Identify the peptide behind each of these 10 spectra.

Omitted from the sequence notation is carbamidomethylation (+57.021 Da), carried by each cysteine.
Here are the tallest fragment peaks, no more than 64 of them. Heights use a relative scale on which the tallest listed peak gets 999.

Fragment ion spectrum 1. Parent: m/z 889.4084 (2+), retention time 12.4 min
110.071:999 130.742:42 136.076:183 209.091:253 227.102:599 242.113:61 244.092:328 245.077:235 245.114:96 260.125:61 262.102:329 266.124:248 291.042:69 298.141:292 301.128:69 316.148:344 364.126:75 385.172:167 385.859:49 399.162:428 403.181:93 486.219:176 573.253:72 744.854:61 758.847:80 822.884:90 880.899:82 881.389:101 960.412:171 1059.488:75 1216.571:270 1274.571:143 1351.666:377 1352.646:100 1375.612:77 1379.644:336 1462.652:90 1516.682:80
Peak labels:
mz,ion
262.10,y2 +QD
399.16,y3 +H
960.41,y7
1059.49,y8 +V
1274.57,y10 +SQ
1375.61,y11 +T
1462.65,y12 +S
245.11,b2 +(ac)-TT
316.15,b3 +A
403.18,b4 +S
1216.57,b11
1379.64,b12 +Y
758.85,b13++ +H
822.88,b14++ +Q
244.09,y2-H2O
245.08,y2-NH3
1516.68,y13-NH3
227.10,b2-H2O
298.14,b3-H2O
385.17,b4-H2O
486.22,b5-H2O
573.25,b6-H2O
880.90,prec-NH3++
266.12,internal-HQ
301.13,internal-YH
110.07,immonium H
136.08,immonium Y
Peptide candidates: {"(ac)-TTASTSQVRQNYHQD": 0.99}
Chemical formula: C72H112N24O29
Matched intensity: 83%
From protein: Ferritin heavy chain (FTH1, P02794)
Position in protein: 2-16
Precursor neutral mass: 1776.802 Da

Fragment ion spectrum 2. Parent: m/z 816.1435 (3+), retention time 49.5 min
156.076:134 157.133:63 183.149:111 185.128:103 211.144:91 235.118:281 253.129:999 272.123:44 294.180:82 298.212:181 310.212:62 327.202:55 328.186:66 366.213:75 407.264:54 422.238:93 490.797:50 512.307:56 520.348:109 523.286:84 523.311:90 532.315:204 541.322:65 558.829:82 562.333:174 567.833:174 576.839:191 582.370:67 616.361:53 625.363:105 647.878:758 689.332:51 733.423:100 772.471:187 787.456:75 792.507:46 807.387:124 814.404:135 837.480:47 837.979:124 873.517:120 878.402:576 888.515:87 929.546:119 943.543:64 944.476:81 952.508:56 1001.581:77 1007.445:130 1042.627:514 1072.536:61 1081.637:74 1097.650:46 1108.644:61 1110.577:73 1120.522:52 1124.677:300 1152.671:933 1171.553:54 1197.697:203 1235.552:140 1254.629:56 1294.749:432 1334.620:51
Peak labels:
mz,ion
156.08,y1 +H
253.13,y2 +P
366.21,y3 +I
562.33,y5 +PV
772.47,y7 +PL
873.52,y8 +T
1001.58,y9 +Q
1197.70,y11 +PV
1294.75,y12 +P
647.88,y12++
582.37,b5
792.51,b7 +PI
490.80,b9++ +ST
1081.64,b10 +T
541.32,b10++
1152.67,b11 +A
576.84,b11++
625.36,b12++ +P
787.46,b15++ +PVQ
837.98,b16++ +T
1097.65,b21++
235.12,y2-H2O
532.32,b10-H2O++
567.83,b11-H2O++
616.36,b12-H2O++
1124.68,a11
183.15,internal-PI-CO
211.14,internal-PI
294.18,internal-PPV
310.21,internal-LPV
407.26,internal-PLPV
422.24,internal-PPVQ
520.35,internal-PLPVI
523.29,internal-PPVQT
Peptide candidates: {"SKRPIPISTTAPPVQTPLPVIPH": 0.99}
Chemical formula: C113H188N30O30
Matched intensity: 66%
From protein: LIM domain-binding protein 3 (LDB3, O75112)
Position in protein: 83-105
Precursor neutral mass: 2445.409 Da

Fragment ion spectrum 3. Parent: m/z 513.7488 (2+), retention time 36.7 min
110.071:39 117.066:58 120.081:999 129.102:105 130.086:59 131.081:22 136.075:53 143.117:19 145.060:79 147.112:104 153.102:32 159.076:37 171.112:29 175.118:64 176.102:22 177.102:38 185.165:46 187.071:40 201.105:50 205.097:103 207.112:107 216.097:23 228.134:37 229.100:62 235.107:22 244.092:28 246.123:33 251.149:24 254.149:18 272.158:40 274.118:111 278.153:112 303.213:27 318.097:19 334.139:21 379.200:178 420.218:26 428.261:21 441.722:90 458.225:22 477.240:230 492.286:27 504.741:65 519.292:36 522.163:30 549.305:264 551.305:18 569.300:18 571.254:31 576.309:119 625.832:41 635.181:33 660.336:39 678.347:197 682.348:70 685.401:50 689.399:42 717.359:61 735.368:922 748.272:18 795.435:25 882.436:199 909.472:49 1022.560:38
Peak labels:
mz,ion
147.11,y1 +K
278.15,y2 +M
379.20,y3 +T
492.29,y4 +L
549.31,y5 +G
678.35,y6 +E
735.37,y7 +G
882.44,y8 +F
441.72,y8++
145.06,b2 +GS
129.10,y1-H2O
130.09,y1-NH3
660.34,y6-H2O
717.36,y7-H2O
274.12,b3-H2O
117.07,a2
504.74,prec-H2O++
143.12,internal-GL-CO
159.08,internal-GE-CO
171.11,internal-GL
177.10,internal-FG-CO
187.07,internal-GE
205.10,internal-FG
207.11,internal-SF-CO
235.11,internal-SF
244.09,internal-GEG
254.15,internal-GLT-H2O
272.16,internal-GLT
334.14,internal-FGE
120.08,immonium F
Peptide candidates: {"GSFGEGLTMK": 0.99}
Chemical formula: C44H71N11O15S
Matched intensity: 74%
From protein: Tetratricopeptide repeat protein 7A (TTC7A, Q9ULT0)
Position in protein: 646-655
Precursor neutral mass: 1025.483 Da

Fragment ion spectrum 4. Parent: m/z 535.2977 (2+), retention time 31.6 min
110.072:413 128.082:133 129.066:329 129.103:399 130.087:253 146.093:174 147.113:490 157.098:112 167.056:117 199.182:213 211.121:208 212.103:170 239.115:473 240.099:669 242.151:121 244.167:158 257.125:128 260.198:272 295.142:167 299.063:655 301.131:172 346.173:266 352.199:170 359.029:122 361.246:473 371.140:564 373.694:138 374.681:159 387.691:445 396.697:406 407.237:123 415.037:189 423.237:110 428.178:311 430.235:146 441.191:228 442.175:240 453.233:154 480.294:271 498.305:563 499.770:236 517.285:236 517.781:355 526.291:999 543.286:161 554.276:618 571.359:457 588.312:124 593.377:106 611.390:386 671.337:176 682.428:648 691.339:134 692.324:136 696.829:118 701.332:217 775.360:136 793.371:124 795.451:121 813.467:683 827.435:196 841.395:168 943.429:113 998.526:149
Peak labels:
mz,ion
147.11,y1 +K
260.20,y2 +L
361.25,y3 +T
498.31,y4 +H
611.39,y5 +L
682.43,y6 +A
813.47,y7 +M
407.24,y7++
257.13,b2 +QQ
129.10,y1-H2O
130.09,y1-NH3
480.29,y4-H2O
593.38,y5-H2O
795.45,y7-H2O
239.12,b2-H2O
240.10,b2-NH3
371.14,b3-NH3
441.19,b4-H2O
442.18,b4-NH3
554.28,b5-H2O
691.34,b6-H2O
692.32,b6-NH3
346.17,b6-H2O++
793.37,b7-NH3
396.70,b7-H2O++
453.23,b8-H2O++
526.29,prec-H2O++
352.20,internal-LHT
423.24,internal-ALHT
110.07,immonium H
Peptide candidates: {"QQMALHTLK": 0.99}
Chemical formula: C46H80N14O13S
Matched intensity: 60%
From protein: Spermatogenesis-associated protein 20 (SPATA20, Q8TB22)
Position in protein: 294-302
Precursor neutral mass: 1068.581 Da

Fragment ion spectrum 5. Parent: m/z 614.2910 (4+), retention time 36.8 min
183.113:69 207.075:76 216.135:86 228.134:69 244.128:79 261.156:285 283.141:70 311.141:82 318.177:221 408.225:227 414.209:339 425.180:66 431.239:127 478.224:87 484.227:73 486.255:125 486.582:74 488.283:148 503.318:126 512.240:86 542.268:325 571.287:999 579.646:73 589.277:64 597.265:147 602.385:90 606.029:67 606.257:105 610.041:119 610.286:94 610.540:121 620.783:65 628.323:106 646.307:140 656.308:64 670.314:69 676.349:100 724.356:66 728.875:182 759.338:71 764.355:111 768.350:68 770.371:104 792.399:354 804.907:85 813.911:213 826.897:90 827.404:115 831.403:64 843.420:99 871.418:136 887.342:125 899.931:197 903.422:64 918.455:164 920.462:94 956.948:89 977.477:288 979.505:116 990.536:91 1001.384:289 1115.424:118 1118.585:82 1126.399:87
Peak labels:
mz,ion
792.40,y7
920.46,y8 +Q
977.48,y9 +G
871.42,y16++
899.93,y17++ +G
956.95,y18++ +N
414.21,b4
542.27,b5 +Q
656.31,b6 +N
589.28,b12++
646.31,b13++ +N
512.24,b15+++ +WG
571.29,y5-NH3
903.42,y8-NH3
759.34,b15-NH3++
610.04,prec-NH3++++
610.29,prec-NH3++++ iso1
610.54,prec-NH3++++ iso2
Peptide candidates: {"RAADQNGGGGRHNWGQGFRLGDQ": 0.90}
Chemical formula: C101H152N40O33
Matched intensity: 41%
From protein: Derlin-1 (DERL1, Q9BUN8)
Position in protein: 229-251
Precursor neutral mass: 2453.135 Da

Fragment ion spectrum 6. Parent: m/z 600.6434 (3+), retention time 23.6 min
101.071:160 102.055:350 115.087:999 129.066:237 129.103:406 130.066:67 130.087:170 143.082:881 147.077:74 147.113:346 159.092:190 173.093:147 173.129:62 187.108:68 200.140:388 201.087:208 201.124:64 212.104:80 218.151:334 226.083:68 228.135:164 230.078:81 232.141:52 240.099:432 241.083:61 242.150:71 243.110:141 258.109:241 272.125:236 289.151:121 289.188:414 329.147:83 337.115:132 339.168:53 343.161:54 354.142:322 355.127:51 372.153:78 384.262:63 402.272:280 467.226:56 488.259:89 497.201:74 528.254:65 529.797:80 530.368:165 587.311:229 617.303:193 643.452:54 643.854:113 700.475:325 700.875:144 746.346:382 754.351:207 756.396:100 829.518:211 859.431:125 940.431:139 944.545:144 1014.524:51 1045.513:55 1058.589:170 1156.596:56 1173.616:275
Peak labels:
mz,ion
147.11,y1 +K
218.15,y2 +A
289.19,y3 +A
402.27,y4 +I
530.37,y5 +K
643.45,y6 +L
700.48,y7 +G
829.52,y8 +E
944.55,y9 +D
1058.59,y10 +N
529.80,y10++
1173.62,y11 +D
587.31,y11++
643.85,y12++ +L
700.88,y13++ +N
143.08,b2 +AA
272.13,b3 +E
129.10,y1-H2O
130.09,y1-NH3
200.14,y2-H2O
201.12,y2-NH3
384.26,y4-H2O
1156.60,y11-NH3
756.40,y14-NH3++
497.20,b5-NH3
115.09,a2
173.09,internal-AE-CO
201.09,internal-AE
228.14,internal-NL
230.08,internal-DN
240.10,internal-EQ-H2O
243.11,internal-QN
258.11,internal-EQ
329.15,internal-AEQ
343.16,internal-NLD
354.14,internal-EQN-H2O
372.15,internal-EQN
101.07,immonium Q
102.06,immonium E
Peptide candidates: {"AAEQNLDNDEGLKIAAK": 0.99}
Chemical formula: C75H126N22O29
Matched intensity: 77%
From protein: Programmed cell death 6-interacting protein (PDCD6IP, Q8WUM4)
Position in protein: 135-151
Precursor neutral mass: 1798.908 Da

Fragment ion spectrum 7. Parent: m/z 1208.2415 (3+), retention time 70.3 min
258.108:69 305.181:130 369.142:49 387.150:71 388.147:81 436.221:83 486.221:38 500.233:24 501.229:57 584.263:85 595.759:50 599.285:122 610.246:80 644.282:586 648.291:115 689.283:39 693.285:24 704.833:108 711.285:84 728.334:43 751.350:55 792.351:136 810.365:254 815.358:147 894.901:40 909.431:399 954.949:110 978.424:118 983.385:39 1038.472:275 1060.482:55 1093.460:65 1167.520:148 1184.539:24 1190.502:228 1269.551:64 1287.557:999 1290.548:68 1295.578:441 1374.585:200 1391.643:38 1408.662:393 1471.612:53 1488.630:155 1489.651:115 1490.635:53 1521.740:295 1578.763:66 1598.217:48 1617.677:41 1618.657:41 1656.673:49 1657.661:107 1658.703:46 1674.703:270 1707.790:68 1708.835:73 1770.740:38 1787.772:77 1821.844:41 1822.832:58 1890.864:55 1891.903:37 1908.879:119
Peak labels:
mz,ion
305.18,y3 +TGK
436.22,y4 +M
599.29,y5 +Y
728.33,y6 +E
815.36,y7 +S
978.42,y8 +Y
1093.46,y9 +D
1190.50,y10 +P
595.76,y10++
1287.56,y11 +P
644.28,y11++
1374.59,y12 +S
1488.63,y13 +N
1617.68,y14 +E
1674.70,y15 +G
1787.77,y16 +I
1598.22,y28++
1269.55,y11-H2O
1471.61,y13-NH3
1656.67,y15-H2O
1657.66,y15-NH3
1770.74,y16-NH3
1184.54,y21-H2O++
258.11,internal-EQ
369.14,internal-EEQ-H2O
387.15,internal-EEQ
388.15,internal-GENS
486.22,internal-VEEQ
500.23,internal-EEQI
Peptide candidates: {"(ac)-EKKDIDHETVVEEQIIGENSPPDYSEYMTGK": 0.90}
Chemical formula: C156H240N38O59S
Matched intensity: 49%
From protein: Transcriptional repressor protein YY1 (YY1, P25490)
Position in protein: 228-258
Precursor neutral mass: 3621.703 Da

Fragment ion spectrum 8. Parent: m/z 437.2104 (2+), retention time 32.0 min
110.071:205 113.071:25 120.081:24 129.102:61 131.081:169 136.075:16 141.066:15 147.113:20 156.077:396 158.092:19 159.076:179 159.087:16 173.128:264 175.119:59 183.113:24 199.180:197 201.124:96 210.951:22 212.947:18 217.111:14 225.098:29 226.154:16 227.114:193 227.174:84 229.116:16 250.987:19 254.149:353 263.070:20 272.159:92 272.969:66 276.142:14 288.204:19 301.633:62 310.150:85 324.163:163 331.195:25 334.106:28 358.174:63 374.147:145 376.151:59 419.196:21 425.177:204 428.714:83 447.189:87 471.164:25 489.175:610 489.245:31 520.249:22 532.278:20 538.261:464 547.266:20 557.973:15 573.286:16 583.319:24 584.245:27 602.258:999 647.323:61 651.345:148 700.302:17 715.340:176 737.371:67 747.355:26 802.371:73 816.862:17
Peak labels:
mz,ion
156.08,y1 +H
227.11,y2 +A
374.15,y3 +M(ox)
489.18,y4 +D
602.26,y5 +L
301.63,y5++
715.34,y6 +I
358.17,y6++
802.37,y7 +S
159.08,b2 +AS
272.16,b3 +I
310.15,y3-CH4SO
425.18,y4-CH4SO
471.16,y4-H2O
538.26,y5-CH4SO
584.25,y5-H2O
651.35,y6-CH4SO
141.07,b2-H2O
254.15,b3-H2O
131.08,a2
173.13,internal-SI-CO
183.11,internal-SI-H2O
199.18,internal-IL-CO
201.12,internal-SI
227.17,internal-IL
229.12,internal-LD
263.07,internal-DM(ox)
334.11,internal-DM(ox)A
376.15,internal-LDM(ox)
447.19,internal-LDM(ox)A
110.07,immonium H
Peptide candidates: {"ASILDM(ox)AH": 0.99}
Chemical formula: C36H60N10O13S
Matched intensity: 84%
From protein: E3 ubiquitin-protein ligase TRIM23 (TRIM23, P36406)
Position in protein: 228-235
Precursor neutral mass: 872.406 Da

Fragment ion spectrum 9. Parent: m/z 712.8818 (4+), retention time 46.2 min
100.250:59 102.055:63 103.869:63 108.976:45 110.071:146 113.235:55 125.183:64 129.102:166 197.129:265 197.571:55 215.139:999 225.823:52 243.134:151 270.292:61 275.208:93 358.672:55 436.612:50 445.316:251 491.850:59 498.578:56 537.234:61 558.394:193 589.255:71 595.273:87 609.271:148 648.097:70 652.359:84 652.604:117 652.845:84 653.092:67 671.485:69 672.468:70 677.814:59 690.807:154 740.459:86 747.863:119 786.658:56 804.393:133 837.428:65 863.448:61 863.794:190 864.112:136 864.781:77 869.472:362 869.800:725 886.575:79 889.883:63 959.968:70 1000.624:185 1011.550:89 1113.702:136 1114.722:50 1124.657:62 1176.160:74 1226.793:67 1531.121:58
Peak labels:
mz,ion
275.21,y2 +KK
445.32,y4 +GL
558.39,y5 +L
671.49,y6 +L
886.58,y9 +GGT
1000.62,y10 +N
1113.70,y11 +L
1226.79,y12 +I
869.47,y24+++
652.36,y24++++
243.13,b2 +EL
129.10,y1-H2O
102.06,a1
215.14,a2
110.07,immonium H
652.60,y24++++ iso1
869.80,y24+++ iso1
Peptide candidates: {"ELPCGHTQTVQAHYILNGGTLLGLKK": 0.90}
Chemical formula: C126H206N36O37S
Matched intensity: 55%
From protein: Alpha-2-macroglobulin (A2M, P01023)
Position in protein: 467-492
Precursor neutral mass: 2847.498 Da

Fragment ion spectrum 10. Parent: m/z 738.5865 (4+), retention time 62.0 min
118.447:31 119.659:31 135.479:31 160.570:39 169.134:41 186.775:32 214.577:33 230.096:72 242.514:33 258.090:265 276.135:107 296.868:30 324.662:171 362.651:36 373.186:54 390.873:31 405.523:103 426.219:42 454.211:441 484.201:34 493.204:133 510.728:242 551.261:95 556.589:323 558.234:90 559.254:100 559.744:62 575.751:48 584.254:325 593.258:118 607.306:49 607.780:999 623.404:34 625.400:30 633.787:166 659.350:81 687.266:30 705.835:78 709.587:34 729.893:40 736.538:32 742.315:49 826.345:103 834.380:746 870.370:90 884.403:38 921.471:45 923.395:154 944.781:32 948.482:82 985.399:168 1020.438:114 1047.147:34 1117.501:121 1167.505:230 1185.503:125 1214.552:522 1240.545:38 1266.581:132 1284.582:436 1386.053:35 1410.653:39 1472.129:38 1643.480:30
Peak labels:
mz,ion
826.35,y6
923.40,y7 +P
1020.44,y8 +P
510.73,y8++
1117.50,y9 +P
559.25,y9++
1214.55,y10 +P
607.78,y10++
405.52,y10+++
705.84,y12++ +PV
834.38,y14++ +PC
556.59,y14+++
558.23,b4
742.32,b6 +PS
870.37,b7 +Q
985.40,b8 +D
493.20,b8++
1185.50,b10 +VT
593.26,b10++
1284.58,b11 +V
362.65,b6-H2O++
484.20,b8-H2O++
1167.51,b10-H2O
584.25,b10-H2O++
1266.58,b11-H2O
633.79,b11-H2O++
230.10,internal-PC-CO
258.09,internal-PC
454.21,internal-VPCP
551.26,internal-PCPVP
Peptide candidates: {"(ac)-HYTNPSQDVTVPCPVPPPPPCCHPR": 0.99}
Chemical formula: C128H191N37O38S3
Matched intensity: 81%
Precursor neutral mass: 2950.317 Da

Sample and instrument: Sampled organism(s): Homo sapiens. Frag. method: HCD.